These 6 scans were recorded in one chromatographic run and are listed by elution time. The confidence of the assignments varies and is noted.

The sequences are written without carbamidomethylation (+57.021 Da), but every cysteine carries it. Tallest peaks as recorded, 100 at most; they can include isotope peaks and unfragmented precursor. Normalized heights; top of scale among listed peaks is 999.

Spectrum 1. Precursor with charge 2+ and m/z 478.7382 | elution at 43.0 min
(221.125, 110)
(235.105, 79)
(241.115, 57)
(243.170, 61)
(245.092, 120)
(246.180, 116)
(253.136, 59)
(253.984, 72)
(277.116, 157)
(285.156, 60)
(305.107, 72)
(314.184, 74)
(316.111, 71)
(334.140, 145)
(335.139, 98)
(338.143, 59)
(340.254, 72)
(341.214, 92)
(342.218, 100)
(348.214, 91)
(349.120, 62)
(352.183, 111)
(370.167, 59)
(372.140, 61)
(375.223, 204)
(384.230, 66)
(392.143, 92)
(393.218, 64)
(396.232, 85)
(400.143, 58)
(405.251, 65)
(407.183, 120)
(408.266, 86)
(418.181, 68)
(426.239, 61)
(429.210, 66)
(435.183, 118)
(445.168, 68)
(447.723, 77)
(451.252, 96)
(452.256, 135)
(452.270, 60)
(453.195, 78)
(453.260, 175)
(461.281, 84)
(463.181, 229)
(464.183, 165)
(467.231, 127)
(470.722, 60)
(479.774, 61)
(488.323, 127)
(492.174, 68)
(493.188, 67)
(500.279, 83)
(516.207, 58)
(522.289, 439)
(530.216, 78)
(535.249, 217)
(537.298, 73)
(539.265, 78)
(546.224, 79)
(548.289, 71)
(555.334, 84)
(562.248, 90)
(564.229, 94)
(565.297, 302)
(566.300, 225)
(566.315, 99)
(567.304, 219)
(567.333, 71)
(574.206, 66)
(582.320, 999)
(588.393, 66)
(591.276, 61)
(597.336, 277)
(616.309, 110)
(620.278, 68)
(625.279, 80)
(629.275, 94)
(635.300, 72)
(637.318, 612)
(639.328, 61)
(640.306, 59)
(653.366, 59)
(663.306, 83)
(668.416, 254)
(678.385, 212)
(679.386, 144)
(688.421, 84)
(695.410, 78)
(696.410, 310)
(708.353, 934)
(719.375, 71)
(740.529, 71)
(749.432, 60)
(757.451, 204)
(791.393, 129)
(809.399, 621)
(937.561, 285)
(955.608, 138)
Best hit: FTADFEVK
Estimated probability: 99%
Mods: none
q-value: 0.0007
Residues the ladder does not order: V7-K8
Peak identities: y6 at 708.353, y7 at 809.399, y5 at 637.318, y4 at 522.289, internal ADFE at 463.181, y3 at 375.223, internal ADF at 334.140, y7-H2O at 791.393, b4 at 435.183, y2 at 246.180, a2 at 221.125, internal DFE at 392.143, y4-NH3++ at 253.136

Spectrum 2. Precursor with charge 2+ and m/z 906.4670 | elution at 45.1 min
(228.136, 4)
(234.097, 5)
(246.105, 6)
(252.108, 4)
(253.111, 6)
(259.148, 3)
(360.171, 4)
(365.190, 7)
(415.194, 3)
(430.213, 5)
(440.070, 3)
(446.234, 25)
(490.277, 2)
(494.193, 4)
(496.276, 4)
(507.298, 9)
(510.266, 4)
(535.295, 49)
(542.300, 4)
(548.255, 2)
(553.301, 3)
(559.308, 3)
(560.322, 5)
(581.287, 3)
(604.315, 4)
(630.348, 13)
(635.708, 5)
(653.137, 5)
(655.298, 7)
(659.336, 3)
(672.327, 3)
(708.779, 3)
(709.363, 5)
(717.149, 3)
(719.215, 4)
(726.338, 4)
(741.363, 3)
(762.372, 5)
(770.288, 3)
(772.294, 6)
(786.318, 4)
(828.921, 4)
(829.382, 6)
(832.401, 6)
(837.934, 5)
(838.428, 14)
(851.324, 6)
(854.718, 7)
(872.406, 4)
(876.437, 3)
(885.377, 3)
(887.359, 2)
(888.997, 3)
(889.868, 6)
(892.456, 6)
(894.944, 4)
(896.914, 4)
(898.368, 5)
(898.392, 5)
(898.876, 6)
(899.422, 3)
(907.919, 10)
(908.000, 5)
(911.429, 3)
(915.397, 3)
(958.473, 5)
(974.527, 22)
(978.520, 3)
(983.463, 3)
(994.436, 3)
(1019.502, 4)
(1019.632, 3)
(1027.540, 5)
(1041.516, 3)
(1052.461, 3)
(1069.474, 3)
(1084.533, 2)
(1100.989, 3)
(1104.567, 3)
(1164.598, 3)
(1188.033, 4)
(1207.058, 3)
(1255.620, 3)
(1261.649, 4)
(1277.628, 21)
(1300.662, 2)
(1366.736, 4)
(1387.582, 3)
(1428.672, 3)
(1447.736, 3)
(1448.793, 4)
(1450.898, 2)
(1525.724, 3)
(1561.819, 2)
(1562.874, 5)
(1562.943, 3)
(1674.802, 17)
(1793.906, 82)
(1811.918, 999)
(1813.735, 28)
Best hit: HNLGLSSESGSLAISPSR
Estimated probability: 60%
Peak identities: prec at 1811.918, b5 at 535.295, y4 at 446.234, y10 at 974.527, y13 at 1277.628, y6 at 630.348, a5 at 507.298, b3 at 365.190, b7 at 709.363, y17++ at 837.934, b2-H2O at 234.097, y17-H2O++ at 828.921, b6-H2O at 604.315, b2 at 252.108, y15 at 1447.736, b11-NH3 at 1052.461

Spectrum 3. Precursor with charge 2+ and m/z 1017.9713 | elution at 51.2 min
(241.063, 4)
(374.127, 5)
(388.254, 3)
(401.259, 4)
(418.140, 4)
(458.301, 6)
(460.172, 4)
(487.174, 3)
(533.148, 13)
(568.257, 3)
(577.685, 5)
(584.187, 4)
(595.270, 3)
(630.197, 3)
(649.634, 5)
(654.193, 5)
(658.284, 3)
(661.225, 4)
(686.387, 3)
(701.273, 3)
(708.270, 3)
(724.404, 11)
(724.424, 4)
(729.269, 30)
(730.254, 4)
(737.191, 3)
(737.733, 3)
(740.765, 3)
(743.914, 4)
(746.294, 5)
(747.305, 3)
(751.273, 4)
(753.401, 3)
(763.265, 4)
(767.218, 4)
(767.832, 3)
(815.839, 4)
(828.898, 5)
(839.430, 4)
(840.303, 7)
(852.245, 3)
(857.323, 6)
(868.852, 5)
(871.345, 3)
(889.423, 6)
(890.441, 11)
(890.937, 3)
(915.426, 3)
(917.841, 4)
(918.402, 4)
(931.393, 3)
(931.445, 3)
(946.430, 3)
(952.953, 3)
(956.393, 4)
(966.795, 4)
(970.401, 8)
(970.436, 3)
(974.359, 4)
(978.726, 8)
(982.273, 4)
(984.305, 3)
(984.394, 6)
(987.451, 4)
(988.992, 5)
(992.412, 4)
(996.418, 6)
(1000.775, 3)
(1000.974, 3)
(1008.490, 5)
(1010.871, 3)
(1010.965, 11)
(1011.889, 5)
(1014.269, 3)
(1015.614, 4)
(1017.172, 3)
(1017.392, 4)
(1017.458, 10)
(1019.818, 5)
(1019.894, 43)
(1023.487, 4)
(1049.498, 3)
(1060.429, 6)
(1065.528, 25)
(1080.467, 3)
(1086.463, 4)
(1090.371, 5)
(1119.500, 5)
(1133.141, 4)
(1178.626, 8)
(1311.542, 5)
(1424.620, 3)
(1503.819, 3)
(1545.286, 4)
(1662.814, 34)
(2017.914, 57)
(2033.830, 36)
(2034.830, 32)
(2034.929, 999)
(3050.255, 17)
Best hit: CPDCPVQLPEDHEAVLR
Estimated probability: 90%
Mods: only the fixed ones
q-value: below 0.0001
Residues the ladder does not order: C1-P2, P9-E10, H12-E13, A14-R17
Peak identities: prec at 2034.929, y14 at 1662.814, b6 at 729.269, y9 at 1065.528, b4 at 533.148, y6 at 724.404, b8 at 970.401, y10 at 1178.626, b7-NH3 at 840.303, y15++ at 889.423, b7 at 857.323, y4 at 458.301, b11 at 1311.542, y7 at 839.430, b14-H2O++ at 815.839, a6 at 701.273, b5 at 630.197

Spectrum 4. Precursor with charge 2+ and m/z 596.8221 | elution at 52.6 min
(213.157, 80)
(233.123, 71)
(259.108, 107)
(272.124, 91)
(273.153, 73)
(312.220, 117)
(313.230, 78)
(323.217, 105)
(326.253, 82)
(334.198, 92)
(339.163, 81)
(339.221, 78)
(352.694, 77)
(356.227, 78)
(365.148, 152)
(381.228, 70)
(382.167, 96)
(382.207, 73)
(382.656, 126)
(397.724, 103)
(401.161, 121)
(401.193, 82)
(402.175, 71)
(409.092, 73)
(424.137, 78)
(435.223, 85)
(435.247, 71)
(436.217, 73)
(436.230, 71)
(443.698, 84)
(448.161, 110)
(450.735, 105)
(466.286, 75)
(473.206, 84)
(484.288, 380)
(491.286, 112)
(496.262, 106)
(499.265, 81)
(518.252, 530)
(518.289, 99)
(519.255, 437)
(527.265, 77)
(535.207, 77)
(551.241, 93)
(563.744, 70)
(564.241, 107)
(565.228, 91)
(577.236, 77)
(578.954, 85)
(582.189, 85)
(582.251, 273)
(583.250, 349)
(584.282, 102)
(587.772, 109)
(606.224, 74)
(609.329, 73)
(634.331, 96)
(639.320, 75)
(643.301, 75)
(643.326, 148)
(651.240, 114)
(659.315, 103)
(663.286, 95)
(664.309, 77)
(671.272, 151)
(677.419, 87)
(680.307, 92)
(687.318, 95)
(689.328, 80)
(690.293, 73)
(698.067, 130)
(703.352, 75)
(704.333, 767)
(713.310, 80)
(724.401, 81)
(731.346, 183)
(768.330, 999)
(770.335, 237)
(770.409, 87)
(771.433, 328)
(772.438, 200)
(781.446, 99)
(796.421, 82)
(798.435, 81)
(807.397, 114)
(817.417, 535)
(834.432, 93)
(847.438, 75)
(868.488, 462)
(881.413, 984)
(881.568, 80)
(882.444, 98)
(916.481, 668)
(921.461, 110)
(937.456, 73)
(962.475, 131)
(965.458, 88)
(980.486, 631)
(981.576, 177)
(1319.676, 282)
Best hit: VLVLWM[Oxidation]NSSK
Estimated probability: 99%
Mods: oxidation on M6
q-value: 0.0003
Residues the ladder does not order: V1-L2, N7-K10
Peak identities: y6 at 768.330, y7 at 881.413, y6-CH4SO at 704.333, y8-CH4SO at 916.481, y8 at 980.486, y7-CH4SO at 817.417, y5-CH4SO at 518.252, y5 at 582.251, y8-H2O at 962.475, b3 at 312.220, internal WM[Oxidation]N at 448.161, y5-H2O at 564.241, y5-NH3 at 565.228, y4 at 435.223, b2 at 213.157

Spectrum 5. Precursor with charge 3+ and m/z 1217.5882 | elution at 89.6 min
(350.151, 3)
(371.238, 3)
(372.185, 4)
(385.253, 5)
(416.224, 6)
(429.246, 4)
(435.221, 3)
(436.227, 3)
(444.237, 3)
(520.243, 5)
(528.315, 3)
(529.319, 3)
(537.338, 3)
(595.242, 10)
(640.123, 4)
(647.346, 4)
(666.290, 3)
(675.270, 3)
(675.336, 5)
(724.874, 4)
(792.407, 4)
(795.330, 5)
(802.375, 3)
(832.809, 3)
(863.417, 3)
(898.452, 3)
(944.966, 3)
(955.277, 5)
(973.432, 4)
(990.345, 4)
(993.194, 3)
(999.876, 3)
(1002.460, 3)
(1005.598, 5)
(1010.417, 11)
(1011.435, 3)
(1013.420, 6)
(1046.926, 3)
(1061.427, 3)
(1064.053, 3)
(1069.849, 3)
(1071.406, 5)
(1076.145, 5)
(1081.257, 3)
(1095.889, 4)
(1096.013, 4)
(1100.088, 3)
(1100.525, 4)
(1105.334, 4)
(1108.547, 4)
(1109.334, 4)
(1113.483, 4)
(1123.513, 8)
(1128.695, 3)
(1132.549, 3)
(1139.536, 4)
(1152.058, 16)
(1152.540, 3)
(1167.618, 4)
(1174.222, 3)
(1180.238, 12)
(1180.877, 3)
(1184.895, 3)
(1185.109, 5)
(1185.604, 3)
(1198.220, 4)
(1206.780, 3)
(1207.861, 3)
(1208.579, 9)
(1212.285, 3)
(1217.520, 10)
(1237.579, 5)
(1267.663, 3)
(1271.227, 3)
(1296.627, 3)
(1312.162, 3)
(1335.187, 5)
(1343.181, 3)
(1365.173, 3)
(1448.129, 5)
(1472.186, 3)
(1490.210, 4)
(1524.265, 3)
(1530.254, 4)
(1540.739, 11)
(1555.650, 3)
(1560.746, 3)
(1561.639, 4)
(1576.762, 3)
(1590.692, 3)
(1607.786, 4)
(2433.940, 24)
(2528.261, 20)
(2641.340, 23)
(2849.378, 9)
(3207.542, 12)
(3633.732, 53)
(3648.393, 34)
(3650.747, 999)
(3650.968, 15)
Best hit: ISGWGATETSEYGSVHLLDAQVLLISQEACSSNK
Estimated probability: 60%
Peak identities: prec at 3650.747, b25 at 2641.340, b24 at 2528.261, y30 at 3207.542, y9 at 1010.417, y26 at 2849.378, y7 at 795.330, y22++ at 1185.109, y12++ at 675.336, y13++ at 724.874, b19++ at 1002.460, b8 at 802.375, y6 at 666.290, y4 at 435.221, y22++ M+1 at 1185.604, b25-H2O++ at 1312.162

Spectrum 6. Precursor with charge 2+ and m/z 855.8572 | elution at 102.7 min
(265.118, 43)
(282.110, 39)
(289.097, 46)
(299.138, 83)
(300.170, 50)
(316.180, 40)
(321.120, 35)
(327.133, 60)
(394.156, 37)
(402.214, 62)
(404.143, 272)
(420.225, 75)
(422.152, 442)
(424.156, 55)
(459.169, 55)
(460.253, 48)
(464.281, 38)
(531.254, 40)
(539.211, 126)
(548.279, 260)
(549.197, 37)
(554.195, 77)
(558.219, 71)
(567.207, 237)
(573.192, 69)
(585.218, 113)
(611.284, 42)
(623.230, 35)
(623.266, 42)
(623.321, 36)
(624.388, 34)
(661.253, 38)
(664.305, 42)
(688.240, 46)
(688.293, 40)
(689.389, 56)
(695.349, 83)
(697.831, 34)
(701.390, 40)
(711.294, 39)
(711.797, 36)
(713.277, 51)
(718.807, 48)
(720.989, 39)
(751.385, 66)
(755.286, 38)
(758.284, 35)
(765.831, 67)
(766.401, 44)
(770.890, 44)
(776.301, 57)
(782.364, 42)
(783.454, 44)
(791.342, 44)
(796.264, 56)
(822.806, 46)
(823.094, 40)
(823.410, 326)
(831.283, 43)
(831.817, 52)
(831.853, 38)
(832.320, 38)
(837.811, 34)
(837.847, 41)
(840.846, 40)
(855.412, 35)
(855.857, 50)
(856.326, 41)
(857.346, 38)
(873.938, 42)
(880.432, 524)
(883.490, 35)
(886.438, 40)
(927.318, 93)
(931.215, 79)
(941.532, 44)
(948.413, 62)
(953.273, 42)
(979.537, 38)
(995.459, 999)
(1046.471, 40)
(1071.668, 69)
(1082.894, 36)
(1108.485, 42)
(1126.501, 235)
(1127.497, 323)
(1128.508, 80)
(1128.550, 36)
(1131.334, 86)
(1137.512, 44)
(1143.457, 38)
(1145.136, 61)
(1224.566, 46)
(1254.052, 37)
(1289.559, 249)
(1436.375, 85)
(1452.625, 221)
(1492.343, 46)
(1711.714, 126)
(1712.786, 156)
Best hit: EEYYMDGGAFQCLK
Estimated probability: 99%
Mods: only the fixed ones
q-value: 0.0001
Residues the ladder does not order: G8-A9, C12-K14
Peak identities: y9 at 995.459, y8 at 880.432, b3 at 422.152, y7 at 823.410, y10 M+1 at 1127.497, b3-H2O at 404.143, y4 at 548.279, y11 at 1289.559, b4-H2O at 567.207, y10 at 1126.501, y12 at 1452.625, b4 at 585.218, b8-H2O at 927.318, internal YY-CO at 299.138, y5 at 695.349, y10 M+2 at 1128.508, y3 at 420.225, y3-H2O at 402.214, internal YY at 327.133, prec++ at 855.857, internal QC at 289.097, y13++ at 791.342, b6 at 831.283, y10-H2O at 1108.485, y4-NH3 at 531.254, a3 at 394.156

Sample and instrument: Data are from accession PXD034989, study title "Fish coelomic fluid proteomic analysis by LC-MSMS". Proteins were cut into peptides with trypsin. Mass spectrometer used: timsTOF Pro.